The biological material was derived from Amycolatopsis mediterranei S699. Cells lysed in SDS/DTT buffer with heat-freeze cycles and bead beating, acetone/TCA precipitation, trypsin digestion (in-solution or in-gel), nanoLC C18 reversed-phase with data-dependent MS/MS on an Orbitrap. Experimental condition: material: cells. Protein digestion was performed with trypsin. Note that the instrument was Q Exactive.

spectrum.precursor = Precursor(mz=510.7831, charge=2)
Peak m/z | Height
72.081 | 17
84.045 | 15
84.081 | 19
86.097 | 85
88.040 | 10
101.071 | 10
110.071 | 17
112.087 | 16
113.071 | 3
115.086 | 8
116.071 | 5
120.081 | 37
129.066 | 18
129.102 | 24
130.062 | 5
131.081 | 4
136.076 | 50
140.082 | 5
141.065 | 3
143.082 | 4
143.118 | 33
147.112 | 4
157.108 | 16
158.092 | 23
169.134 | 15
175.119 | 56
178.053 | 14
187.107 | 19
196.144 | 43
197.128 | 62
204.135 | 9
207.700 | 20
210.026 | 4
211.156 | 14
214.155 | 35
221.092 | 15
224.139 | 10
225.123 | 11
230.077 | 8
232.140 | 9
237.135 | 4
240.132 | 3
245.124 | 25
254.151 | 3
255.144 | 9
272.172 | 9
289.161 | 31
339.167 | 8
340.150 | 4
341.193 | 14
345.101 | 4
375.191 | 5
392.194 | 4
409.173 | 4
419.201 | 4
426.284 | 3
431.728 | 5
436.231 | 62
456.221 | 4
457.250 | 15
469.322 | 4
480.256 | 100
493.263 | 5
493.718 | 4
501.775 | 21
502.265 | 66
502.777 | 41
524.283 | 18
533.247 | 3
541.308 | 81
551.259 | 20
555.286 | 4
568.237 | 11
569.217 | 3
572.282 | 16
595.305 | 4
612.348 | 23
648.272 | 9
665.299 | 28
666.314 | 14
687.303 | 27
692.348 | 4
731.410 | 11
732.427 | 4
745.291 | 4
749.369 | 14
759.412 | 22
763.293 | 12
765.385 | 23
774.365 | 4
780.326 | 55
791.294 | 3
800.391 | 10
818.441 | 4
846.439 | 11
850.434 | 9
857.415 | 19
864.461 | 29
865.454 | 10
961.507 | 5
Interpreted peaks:
y4 480.256
b5 541.308
precursor-NH3^2 502.265
y1 175.119
F immonium 120.081
y8 864.461
y2-NH3 245.124
y1-NH3 158.092
b6 612.348
y7 765.385
b7 759.412
precursor-H2O^2 501.775
b5-NH3 524.283
V immonium 72.081
y1-H2O 157.108
R-NH3 immonium 112.087
y6 666.314
b8 846.439
D immonium 88.040
y3-NH3 392.194
b4 426.284
ID: RVVADAFSR
Estimated confidence: confident, 99%
Competing matches: nothing close
Modified residues: none
Chemical formula: C44H73N15O13
Calculated monoisotopic mass: 1019.5512 Da
Error: +0.4 ppm
Matched intensity: 35%
Cleavages seen: 8 of 8
From protein: 3-isopropylmalate dehydrogenase (leuB, A0A9R0U733)
Taxon: Amycolatopsis mediterranei
Further peaks fit a co-eluting peptide: QIDNDFGGR (2+), giving y2 232.140, y3 289.161, y4 436.231, y5 551.259, y6 665.299, y7 780.326